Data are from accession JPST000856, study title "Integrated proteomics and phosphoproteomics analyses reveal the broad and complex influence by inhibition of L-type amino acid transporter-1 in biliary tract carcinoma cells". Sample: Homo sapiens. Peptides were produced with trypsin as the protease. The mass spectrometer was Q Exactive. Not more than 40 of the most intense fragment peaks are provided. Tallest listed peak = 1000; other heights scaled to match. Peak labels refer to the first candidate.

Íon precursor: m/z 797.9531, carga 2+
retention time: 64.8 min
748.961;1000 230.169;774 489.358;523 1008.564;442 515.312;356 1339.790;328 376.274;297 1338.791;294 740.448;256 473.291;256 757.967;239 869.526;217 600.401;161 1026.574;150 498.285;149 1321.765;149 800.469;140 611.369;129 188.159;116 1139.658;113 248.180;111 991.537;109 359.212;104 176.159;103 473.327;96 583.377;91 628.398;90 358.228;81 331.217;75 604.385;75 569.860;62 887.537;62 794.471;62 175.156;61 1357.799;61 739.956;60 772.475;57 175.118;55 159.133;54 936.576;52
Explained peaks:
  376.274 y1 +K[TMT6plex]
  489.358 y2 +L
  604.385 y3 +D
  359.212 b1 +[TMT6plex]-E
  515.312 b2 +R
  628.398 b3 +L
  772.475 y5-H3PO4
  869.526 y6-H3PO4
  569.860 y8-H3PO4²⁺
  498.285 b2-NH3
  611.369 b3-NH3
  794.471 b5-H3PO4
  1008.564 b7-H3PO4
  331.217 a1
  600.401 a3
  748.961 precursor-H3PO4²⁺
  230.169 cleaved tag
Top hit: [TMT6plex]-ERLPS[Phospho]VDLK[TMT6plex]
ID confidence: 99%
Modified residues: a TMT 6/10/11-plex tag on the N-terminus, phosphorylation on S5 and a TMT 6/10/11-plex tag on K9; Molecular formula: C62[13C]8H122N15[15N]2O22P; Calculated mass: 1593.8897 Da; Bonds covered: 6 of 8; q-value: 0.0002; From protein: Sodium-dependent phosphate transporter 1 (SLC20A1, Q8WUM9); Species: Homo sapiens; Measured neutral mass: 1593.892 Da; Order not shown by the fragments: P4-V6